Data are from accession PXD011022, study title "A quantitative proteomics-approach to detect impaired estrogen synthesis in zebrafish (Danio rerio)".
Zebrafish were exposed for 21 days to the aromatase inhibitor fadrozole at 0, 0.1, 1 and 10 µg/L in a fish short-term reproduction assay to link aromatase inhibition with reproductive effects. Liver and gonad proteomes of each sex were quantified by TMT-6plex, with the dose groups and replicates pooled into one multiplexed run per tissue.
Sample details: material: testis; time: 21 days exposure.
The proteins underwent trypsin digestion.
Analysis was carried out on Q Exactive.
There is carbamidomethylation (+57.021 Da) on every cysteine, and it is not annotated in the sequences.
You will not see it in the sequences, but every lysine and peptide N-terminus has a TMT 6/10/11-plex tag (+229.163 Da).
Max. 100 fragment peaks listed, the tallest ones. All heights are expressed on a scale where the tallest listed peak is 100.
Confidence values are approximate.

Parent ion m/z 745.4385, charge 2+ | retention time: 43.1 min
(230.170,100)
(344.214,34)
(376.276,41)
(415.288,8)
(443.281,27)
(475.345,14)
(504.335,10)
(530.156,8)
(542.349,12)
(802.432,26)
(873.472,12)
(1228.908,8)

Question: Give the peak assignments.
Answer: 230.170: tag ion; 344.214: b1; 376.276: y1; 415.288: a2; 443.281: b2; 504.335: y2; 542.349: b3; 802.432: b5; 873.472: b6

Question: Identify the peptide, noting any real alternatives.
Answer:
#1 NVVMEAIQK (very high)